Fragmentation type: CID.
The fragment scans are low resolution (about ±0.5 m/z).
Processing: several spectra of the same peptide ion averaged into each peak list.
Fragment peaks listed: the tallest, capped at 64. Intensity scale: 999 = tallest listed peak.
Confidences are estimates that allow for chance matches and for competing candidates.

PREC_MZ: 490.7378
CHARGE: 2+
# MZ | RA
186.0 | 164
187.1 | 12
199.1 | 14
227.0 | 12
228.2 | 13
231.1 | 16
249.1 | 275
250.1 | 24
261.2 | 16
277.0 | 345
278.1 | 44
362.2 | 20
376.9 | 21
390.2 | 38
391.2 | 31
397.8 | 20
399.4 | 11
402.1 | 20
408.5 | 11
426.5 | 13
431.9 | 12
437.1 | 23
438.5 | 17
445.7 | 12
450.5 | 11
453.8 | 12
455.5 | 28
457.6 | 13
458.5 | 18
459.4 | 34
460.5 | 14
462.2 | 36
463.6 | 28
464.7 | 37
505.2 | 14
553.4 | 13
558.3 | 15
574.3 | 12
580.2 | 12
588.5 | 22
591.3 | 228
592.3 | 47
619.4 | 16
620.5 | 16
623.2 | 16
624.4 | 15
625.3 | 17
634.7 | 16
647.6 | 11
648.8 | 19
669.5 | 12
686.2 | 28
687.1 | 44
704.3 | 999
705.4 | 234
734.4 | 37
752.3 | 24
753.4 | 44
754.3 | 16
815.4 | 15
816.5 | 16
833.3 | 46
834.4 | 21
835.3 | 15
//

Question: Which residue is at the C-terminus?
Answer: Lysine, i.e. K.

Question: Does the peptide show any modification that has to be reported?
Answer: Negative.

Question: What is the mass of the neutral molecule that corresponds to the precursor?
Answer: First m/z − 1.00728, then × 2: 979.461 Da.

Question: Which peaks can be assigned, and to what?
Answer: 591.3 [y5], 704.3 [y6 +L], 833.3 [y7 +E], 277.0 [b2 +FE], 390.2 [b3 +L], 686.2 [y6-H2O], 249.1 [a2], 592.3 [y5+i], 705.4 [y6+i]

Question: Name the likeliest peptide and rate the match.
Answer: FELDNTNK
Match confidence: 99%

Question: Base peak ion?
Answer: The m/z 704.3 peak is y6, meaning the last 6 residues (LDNTNK), charge 1+.

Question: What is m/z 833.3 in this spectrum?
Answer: Assignment for m/z 833.3: y7, i.e. the last 7 residues (ELDNTNK), charge 1+.